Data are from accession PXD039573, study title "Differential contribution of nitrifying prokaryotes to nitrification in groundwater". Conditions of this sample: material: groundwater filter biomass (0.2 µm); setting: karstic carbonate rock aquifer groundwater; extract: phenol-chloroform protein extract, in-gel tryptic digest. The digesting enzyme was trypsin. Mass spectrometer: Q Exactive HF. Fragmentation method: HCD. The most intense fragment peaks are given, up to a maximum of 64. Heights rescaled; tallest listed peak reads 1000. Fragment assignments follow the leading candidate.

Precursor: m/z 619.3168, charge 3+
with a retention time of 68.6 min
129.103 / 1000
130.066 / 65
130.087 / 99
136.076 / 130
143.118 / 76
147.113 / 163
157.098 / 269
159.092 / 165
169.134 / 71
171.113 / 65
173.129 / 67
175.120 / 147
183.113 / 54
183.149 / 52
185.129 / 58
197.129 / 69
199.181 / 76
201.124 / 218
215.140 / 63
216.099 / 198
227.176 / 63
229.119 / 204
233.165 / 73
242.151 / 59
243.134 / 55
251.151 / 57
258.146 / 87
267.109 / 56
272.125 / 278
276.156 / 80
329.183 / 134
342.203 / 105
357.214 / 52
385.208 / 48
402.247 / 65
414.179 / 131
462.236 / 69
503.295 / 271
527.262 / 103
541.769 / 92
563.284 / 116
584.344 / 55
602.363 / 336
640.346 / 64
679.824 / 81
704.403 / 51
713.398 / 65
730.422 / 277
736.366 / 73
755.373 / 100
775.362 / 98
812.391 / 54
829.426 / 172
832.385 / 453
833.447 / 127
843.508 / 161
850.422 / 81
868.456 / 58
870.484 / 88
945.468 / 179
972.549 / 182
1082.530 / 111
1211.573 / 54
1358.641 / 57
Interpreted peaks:
129.10: a2
130.09: y1-NH3
143.12: internal IG-CO
147.11: y1
157.10: b2
159.09: imm W
171.11: internal IG
199.18: internal LI-CO
201.12: internal DL-CO
227.18: internal LI
229.12: internal DL
251.15: internal HI
258.15: y2-H2O
267.11: internal EH
272.13: b3
276.16: y2
342.20: internal DLI
357.21: a4
385.21: b4
414.18: internal FEH
462.24: y3
527.26: internal IFEH
541.77: y9^2
563.28: y4
679.82: y11^2
736.37: y12^2
775.36: y6
832.39: y7
850.42: y14^2
945.47: y8
1082.53: y9
1211.57: y10
1358.64: y11
Sequence: GVDLIFEHIGPDTWEK
Match confidence: confident
Molecular formula: C86H126N20O26; Calculated mass: 1854.9152 Da; Share of listed intensity explained: 59%; Bond coverage: 13 of 15; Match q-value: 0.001; Neutral mass: 1854.929 Da; Residues the ladder does not order: G1-V2, P11-D12